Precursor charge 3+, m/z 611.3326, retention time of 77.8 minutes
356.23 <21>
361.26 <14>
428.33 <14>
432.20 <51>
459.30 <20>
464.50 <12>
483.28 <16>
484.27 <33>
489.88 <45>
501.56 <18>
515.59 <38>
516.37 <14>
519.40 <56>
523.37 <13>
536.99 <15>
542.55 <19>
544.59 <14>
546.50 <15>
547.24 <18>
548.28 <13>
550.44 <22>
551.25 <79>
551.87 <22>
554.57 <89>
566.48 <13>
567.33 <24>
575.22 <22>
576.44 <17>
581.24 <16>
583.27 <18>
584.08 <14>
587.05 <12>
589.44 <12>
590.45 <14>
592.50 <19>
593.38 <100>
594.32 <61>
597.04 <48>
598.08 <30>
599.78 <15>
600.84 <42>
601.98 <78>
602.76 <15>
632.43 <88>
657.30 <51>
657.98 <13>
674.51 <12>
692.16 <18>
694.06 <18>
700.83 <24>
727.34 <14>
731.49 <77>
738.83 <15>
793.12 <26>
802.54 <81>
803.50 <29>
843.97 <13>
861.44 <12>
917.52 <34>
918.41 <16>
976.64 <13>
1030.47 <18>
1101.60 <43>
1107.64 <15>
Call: DGPSAGITM(ox)ALAVISALTK (confidence 0.99)
Mods: oxidation on M9
Elemental formula: C79H138N20O27S
Calculated monoisotopic mass: 1830.9761 Da
Mass error: -0.1 ppm
Matched intensity: 45%
Bond coverage: 12 of 18
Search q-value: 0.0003
Source protein: Lon protease (lon, Q180E4)
Position in protein: 683-701
Neutral mass: 1830.976 Da
Peak annotations: 361.26 (y3), 428.33 (b5), 432.20 (y4), 459.30 (b10 2+), 515.59 (b11 2+), 519.40 (y5), 551.25 (b12 2+), 567.33 (y11 2+), 600.84 (b13 2+), 632.43 (y6), 657.30 (b14 2+), 674.51 (y13 2+), 700.83 (b15 2+), 731.49 (y7), 738.83 (y15 2+), 793.12 (b17 2+), 802.54 (y8), 803.50 (y8 M+1), 917.52 (b10), 918.41 (b10 M+1), 1030.47 (b11), 1101.60 (b12)

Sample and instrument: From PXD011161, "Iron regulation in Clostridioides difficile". The sample originates from Clostridioides difficile 050-P50-2011. Proteins were subjected to digestion with trypsin. MS/MS on LTQ Orbitrap Elite, fragmentation by CID. Fragments were measured at unit resolution, so match them within 0.5 m/z.